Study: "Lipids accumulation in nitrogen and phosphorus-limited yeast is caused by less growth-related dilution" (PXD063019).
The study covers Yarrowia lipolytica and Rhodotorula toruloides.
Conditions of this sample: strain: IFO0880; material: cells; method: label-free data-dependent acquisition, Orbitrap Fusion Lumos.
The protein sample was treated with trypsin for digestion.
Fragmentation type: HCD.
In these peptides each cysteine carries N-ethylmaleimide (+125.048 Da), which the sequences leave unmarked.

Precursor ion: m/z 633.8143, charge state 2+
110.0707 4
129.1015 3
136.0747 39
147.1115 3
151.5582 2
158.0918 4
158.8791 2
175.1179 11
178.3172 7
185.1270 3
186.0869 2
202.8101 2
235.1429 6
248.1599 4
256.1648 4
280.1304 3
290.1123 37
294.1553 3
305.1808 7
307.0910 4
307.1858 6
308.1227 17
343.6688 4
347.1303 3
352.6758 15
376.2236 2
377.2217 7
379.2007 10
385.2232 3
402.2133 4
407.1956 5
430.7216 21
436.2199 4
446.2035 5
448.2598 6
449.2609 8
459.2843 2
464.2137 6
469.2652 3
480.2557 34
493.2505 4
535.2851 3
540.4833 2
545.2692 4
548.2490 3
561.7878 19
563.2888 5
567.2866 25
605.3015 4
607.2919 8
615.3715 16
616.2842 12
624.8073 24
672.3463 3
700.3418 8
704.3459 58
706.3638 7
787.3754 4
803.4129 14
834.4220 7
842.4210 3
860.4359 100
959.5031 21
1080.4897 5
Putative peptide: GSYVGVHSTGFR
Probability: 0.99
Mods: none
Molecular formula: C56H83N17O17
Calculated mass: 1265.6153 Da
Precursor mass error: -1.0 ppm
Intensity explained: 77%
Bonds covered: 9 of 11
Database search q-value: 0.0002
Neutral mass: 1265.614 Da
Annotation: 110.0707: immonium H | 136.0747: immonium Y | 158.0918: y1-NH3 | 175.1179: y1 | 256.1648: int(VGV) | 280.1304: a3 | 290.1123: b3-H2O | 294.1553: int(GVH) | 308.1227: b3 | 343.6688: y6-H2O²⁺ | 352.6758: y6²⁺ | 402.2133: y7²⁺ | 407.1956: b4 | 430.7216: y8²⁺ | 436.2199: a5 | 446.2035: b5-H2O | 464.2137: b5 | 480.2557: y4 | 535.2851: a6 | 545.2692: b6-H2O | 561.7878: y10²⁺ | 563.2888: b6 | 567.2866: y5 | 605.3015: y11²⁺ | 624.8073: precursor-H2O²⁺ | 672.3463: a7 | 700.3418: b7 | 704.3459: y6 | 787.3754: b8 | 803.4129: y7 | 842.4210: y8-H2O | 860.4359: y8 | 959.5031: y9